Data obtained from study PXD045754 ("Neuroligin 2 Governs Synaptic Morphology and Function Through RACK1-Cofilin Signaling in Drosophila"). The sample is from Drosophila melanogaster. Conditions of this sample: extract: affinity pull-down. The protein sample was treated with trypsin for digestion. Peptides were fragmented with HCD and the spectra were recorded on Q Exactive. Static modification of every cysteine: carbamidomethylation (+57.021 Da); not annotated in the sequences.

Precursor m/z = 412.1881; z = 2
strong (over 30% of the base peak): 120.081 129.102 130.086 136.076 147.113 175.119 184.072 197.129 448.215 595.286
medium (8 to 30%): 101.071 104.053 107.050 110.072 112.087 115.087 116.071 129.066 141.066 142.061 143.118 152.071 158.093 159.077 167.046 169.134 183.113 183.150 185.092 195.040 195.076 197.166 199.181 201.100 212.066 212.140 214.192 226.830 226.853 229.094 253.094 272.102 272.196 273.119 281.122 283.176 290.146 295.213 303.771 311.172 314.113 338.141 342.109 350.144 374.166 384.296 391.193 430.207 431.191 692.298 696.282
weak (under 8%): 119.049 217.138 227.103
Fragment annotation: 175.12: y1 +R; 290.15: y2 +D; 391.19: y3 +T; 448.22: y4 +G; 595.29: y5 +F; 229.09: b2 +NN; 158.09: y1-NH3; 273.12: y2-NH3; 374.17: y3-NH3; 430.21: y4-H2O; 431.19: y4-NH3; 692.30: y6-NH3; 212.07: b2-NH3; 201.10: a2; 112.09: R-NH3 immonium; 120.08: F immonium
Plausible peptides: {"NNFGTDR": "near certain"}
Error: -0.5 ppm | Share of listed intensity explained: 37% | Cleavages seen: 5 of 6 | Source protein: Stretchin-Mlck, isoform U (Strn-Mlck, A0A0B4KG35) | Residues: 6174-6180 | Taxon: Drosophila melanogaster | Observed mass: 822.362 Da | Order not fixed by the main ion series: none